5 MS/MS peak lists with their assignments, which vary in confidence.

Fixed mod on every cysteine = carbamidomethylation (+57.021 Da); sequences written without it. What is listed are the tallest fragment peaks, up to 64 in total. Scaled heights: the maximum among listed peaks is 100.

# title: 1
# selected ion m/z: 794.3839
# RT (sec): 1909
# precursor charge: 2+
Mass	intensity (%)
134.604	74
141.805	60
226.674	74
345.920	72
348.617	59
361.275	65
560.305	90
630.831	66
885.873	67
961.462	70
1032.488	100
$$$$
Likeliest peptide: SNPSAVAGNETPGASTK (weak)
Labelled peaks:
- y6, 560.305
- y10, 961.462
- y11, 1032.488

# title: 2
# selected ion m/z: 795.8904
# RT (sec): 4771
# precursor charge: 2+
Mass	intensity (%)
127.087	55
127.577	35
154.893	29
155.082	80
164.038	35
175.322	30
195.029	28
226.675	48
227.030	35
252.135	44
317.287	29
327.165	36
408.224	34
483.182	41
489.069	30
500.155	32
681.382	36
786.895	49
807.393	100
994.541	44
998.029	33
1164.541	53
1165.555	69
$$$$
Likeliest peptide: GPATVEDLPSAFEEK isolated at M+1 (strong)
Labelled peaks:
- y7, 807.393
- y10, 1164.541
- b2, 155.082
- b4, 327.165
- b5-H2O, 408.224
- a2, 127.087

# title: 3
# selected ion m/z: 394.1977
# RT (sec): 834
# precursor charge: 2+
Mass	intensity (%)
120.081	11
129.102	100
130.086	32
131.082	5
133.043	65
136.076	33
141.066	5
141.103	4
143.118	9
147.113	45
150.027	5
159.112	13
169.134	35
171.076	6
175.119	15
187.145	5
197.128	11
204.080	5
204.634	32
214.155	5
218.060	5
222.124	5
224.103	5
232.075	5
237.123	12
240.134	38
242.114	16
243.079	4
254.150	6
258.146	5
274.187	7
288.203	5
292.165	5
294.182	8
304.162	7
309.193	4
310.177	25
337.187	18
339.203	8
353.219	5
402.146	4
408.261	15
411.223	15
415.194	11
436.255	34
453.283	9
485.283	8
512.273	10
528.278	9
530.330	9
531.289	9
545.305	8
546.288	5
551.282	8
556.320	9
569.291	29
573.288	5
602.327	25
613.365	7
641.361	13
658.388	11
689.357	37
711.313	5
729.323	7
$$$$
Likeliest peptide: CAAPGGVR (strong)
Labelled peaks:
- y1, 175.119
- y2, 274.187
- y5, 485.283
- y6, 556.320
- b2, 232.075
- a1, 133.043
- a2, 204.080

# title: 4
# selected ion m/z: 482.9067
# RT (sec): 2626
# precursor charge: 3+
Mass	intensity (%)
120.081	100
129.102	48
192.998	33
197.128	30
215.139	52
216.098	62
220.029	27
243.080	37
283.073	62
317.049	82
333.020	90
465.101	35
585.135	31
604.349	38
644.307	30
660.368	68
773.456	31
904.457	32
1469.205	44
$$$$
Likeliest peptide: SQAEEEIDEIRK (strong)
Labelled peaks:
- y5, 660.368
- y6, 773.456
- b2, 216.098
- y1-H2O, 129.102

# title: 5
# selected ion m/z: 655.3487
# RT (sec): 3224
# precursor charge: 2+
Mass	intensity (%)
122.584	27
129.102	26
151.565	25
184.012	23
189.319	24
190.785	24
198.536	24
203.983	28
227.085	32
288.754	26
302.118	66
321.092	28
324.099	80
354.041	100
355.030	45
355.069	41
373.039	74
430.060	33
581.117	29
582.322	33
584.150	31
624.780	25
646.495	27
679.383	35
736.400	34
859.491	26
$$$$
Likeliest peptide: QAGGFLGPPPPSGK (weak)
Labelled peaks:
- y6, 582.322
- y7, 679.383
- y8, 736.400
- y1-H2O, 129.102

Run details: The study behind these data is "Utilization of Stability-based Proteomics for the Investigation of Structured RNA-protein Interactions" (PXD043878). Material from Homo sapiens was analysed. The sample: strain: LNCaP; material: nuclear lysate. Digested with trypsin. Mass spectrometer Orbitrap Exploris 480, fragmentation HCD.